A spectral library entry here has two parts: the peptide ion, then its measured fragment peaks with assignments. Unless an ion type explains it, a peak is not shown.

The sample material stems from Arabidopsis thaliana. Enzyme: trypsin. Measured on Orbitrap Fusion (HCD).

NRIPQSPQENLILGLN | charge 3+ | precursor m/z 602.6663
m/z:1050.535, intensity:9, label:b9+
m/z:696.379, intensity:50, label:b6+
m/z:695.877, intensity:23, label:b12++
m/z:678.368, intensity:9, label:b6-H2O+
m/z:639.336, intensity:86, label:b11++
m/z:630.829, intensity:11, label:b11-NH3++
m/z:609.348, intensity:22, label:b5+
m/z:582.792, intensity:46, label:b10++
m/z:582.292, intensity:19, label:PQENL internal
m/z:525.776, intensity:9, label:b9++
m/z:469.206, intensity:10, label:PQEN internal
m/z:384.237, intensity:38, label:b3+
m/z:271.153, intensity:14, label:b2+
m/z:254.125, intensity:9, label:b2-NH3+
m/z:246.145, intensity:9, label:y2+
m/z:226.119, intensity:23, label:PQ internal
m/z:133.060, intensity:100, label:y1+
Confidence in the match: almost certain, 99%

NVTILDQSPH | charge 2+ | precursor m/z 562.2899
m/z:910.479, intensity:47, label:y8+
m/z:892.466, intensity:4, label:y8-H2O+
m/z:809.430, intensity:18, label:y7+
m/z:696.343, intensity:46, label:y6+
m/z:678.333, intensity:3, label:y6-H2O+
m/z:583.258, intensity:24, label:y5+
m/z:565.249, intensity:2, label:y5-H2O+
m/z:468.228, intensity:11, label:y4+
m/z:451.201, intensity:9, label:y4-NH3+
m/z:450.217, intensity:5, label:y4-H2O+
m/z:444.218, intensity:2, label:LDQS internal
m/z:443.256, intensity:2, label:TILD internal
m/z:410.247, intensity:9, label:b4-H2O+
m/z:357.183, intensity:2, label:LDQ internal
m/z:340.167, intensity:14, label:y3+
m/z:322.157, intensity:3, label:y3-H2O+
m/z:315.172, intensity:12, label:b3+
m/z:298.145, intensity:2, label:b3-NH3+
m/z:297.161, intensity:29, label:b3-H2O+
m/z:253.134, intensity:60, label:y2+
m/z:244.095, intensity:1, label:DQ internal
m/z:235.123, intensity:15, label:y2-H2O+
m/z:229.121, intensity:1, label:LD internal
m/z:215.143, intensity:7, label:TI internal
m/z:214.122, intensity:33, label:b2+
m/z:201.126, intensity:3, label:VT internal
m/z:197.132, intensity:2, label:TI-H2O internal
m/z:197.094, intensity:2, label:b2-NH3+
m/z:187.147, intensity:16, label:TI-CO internal
m/z:186.126, intensity:100, label:a2+
m/z:183.115, intensity:2, label:VT-H2O internal
m/z:173.131, intensity:4, label:VT-CO internal
m/z:156.079, intensity:18, label:y1+
m/z:110.073, intensity:6, label:Imm-H
m/z:101.072, intensity:2, label:Imm-Q
m/z:88.040, intensity:4, label:Imm-D
m/z:87.056, intensity:2, label:a1+
m/z:86.097, intensity:11, label:Imm-L/I
m/z:84.045, intensity:2, label:Imm-Q-NH3
Confidence in the match: almost certain, 99%

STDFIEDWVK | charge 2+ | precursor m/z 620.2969
m/z:1051.514, intensity:91, label:y8+
m/z:936.487, intensity:64, label:y7+
m/z:789.412, intensity:100, label:y6+
m/z:676.332, intensity:64, label:y5+
m/z:547.284, intensity:30, label:y4+
m/z:451.179, intensity:26, label:b4+
m/z:358.163, intensity:29, label:IED internal
m/z:304.115, intensity:49, label:b3+
m/z:286.104, intensity:51, label:b3-H2O+
m/z:189.087, intensity:60, label:b2+
m/z:171.077, intensity:53, label:b2-H2O+
m/z:161.092, intensity:69, label:a2+
m/z:159.091, intensity:26, label:Imm-W
m/z:147.112, intensity:26, label:y1+
m/z:130.087, intensity:18, label:y1-NH3+
m/z:120.080, intensity:57, label:Imm-F
m/z:86.096, intensity:44, label:Imm-L/I
Confidence in the match: almost certain, 99%

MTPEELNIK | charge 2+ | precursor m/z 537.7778
m/z:943.524, intensity:3, label:y8+
m/z:842.477, intensity:48, label:y7+
m/z:825.449, intensity:2, label:y7-NH3+
m/z:824.462, intensity:1, label:y7-H2O+
m/z:745.422, intensity:28, label:y6+
m/z:727.412, intensity:3, label:y6-H2O+
m/z:696.369, intensity:8, label:PEELNI internal
m/z:616.377, intensity:22, label:y5+
m/z:598.365, intensity:2, label:y5-H2O+
m/z:583.283, intensity:14, label:PEELN internal
m/z:528.784, intensity:2, label:precursor-H2O++
m/z:487.333, intensity:8, label:y4+
m/z:486.231, intensity:2, label:EELN internal
m/z:472.267, intensity:3, label:y8++
m/z:469.238, intensity:6, label:PEEL internal
m/z:421.742, intensity:100, label:y7++
m/z:412.736, intensity:4, label:y7-H2O++
m/z:374.247, intensity:7, label:y3+
m/z:357.220, intensity:2, label:y3-NH3+
m/z:357.182, intensity:2, label:ELN internal
m/z:356.151, intensity:10, label:PEE internal
m/z:339.171, intensity:2, label:ELN-H2O internal
m/z:260.201, intensity:4, label:y2+
m/z:233.099, intensity:16, label:b2+
m/z:228.138, intensity:4, label:LN internal
m/z:227.106, intensity:11, label:PE internal
m/z:209.095, intensity:1, label:PE-H2O internal
m/z:205.104, intensity:32, label:a2+
m/z:200.143, intensity:2, label:LN-CO internal
m/z:199.111, intensity:10, label:TP internal
m/z:181.099, intensity:1, label:TP-H2O internal
m/z:147.115, intensity:8, label:y1+
m/z:130.088, intensity:3, label:y1-NH3+
m/z:129.104, intensity:7, label:y1-H2O+
m/z:104.054, intensity:9, label:Imm-M
m/z:87.057, intensity:1, label:Imm-N
m/z:86.097, intensity:12, label:Imm-L/I
m/z:84.082, intensity:4, label:Imm-K-NH3
Confidence in the match: almost certain, 99%

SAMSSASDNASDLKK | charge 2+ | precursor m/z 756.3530
m/z:1353.647, intensity:12, label:y13+
m/z:1222.594, intensity:95, label:y12+
m/z:1204.577, intensity:14, label:y12-H2O+
m/z:1135.563, intensity:87, label:y11+
m/z:1048.529, intensity:74, label:y10+
m/z:977.489, intensity:100, label:y9+
m/z:890.460, intensity:33, label:y8+
m/z:775.435, intensity:37, label:y7+
m/z:747.350, intensity:13, label:precursor-H2O++
m/z:677.320, intensity:43, label:y13++
m/z:611.799, intensity:38, label:y12++
m/z:590.348, intensity:11, label:y5+
m/z:503.320, intensity:17, label:y4+
m/z:388.291, intensity:23, label:y3+
m/z:377.149, intensity:16, label:b4+
m/z:359.136, intensity:18, label:b4-H2O+
m/z:290.117, intensity:28, label:b3+
m/z:275.208, intensity:21, label:y2+
m/z:272.110, intensity:9, label:b3-H2O+
m/z:219.080, intensity:23, label:MS internal
m/z:191.085, intensity:12, label:MS-CO internal
m/z:159.076, intensity:30, label:b2+
m/z:147.111, intensity:11, label:y1+
m/z:131.081, intensity:26, label:a2+
m/z:130.086, intensity:9, label:y1-NH3+
m/z:129.102, intensity:27, label:y1-H2O+
m/z:104.053, intensity:70, label:Imm-M
Confidence in the match: almost certain, 99%

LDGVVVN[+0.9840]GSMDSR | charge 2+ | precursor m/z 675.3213
m/z:965.446, intensity:81, label:y9+
m/z:866.369, intensity:100, label:y8+
m/z:767.300, intensity:96, label:y7+
m/z:750.278, intensity:9, label:y7-NH3+
m/z:666.816, intensity:5, label:precursor-NH3++
m/z:652.273, intensity:51, label:y6+
m/z:484.279, intensity:9, label:b5+
m/z:456.281, intensity:12, label:a5+
m/z:385.209, intensity:24, label:b4+
m/z:371.193, intensity:22, label:DGVV internal
m/z:367.198, intensity:5, label:b4-H2O+
m/z:357.214, intensity:40, label:a4+
m/z:286.140, intensity:48, label:b3+
m/z:272.125, intensity:23, label:DGV internal
m/z:262.152, intensity:41, label:y2+
m/z:256.166, intensity:10, label:GVV internal
m/z:229.118, intensity:18, label:b2+
m/z:201.123, intensity:9, label:a2+
m/z:199.143, intensity:4, label:VV internal
m/z:175.118, intensity:6, label:y1+
m/z:171.150, intensity:6, label:VV-CO internal
m/z:157.097, intensity:6, label:GV internal
m/z:129.102, intensity:12, label:GV-CO internal
Confidence in the match: almost certain, 99%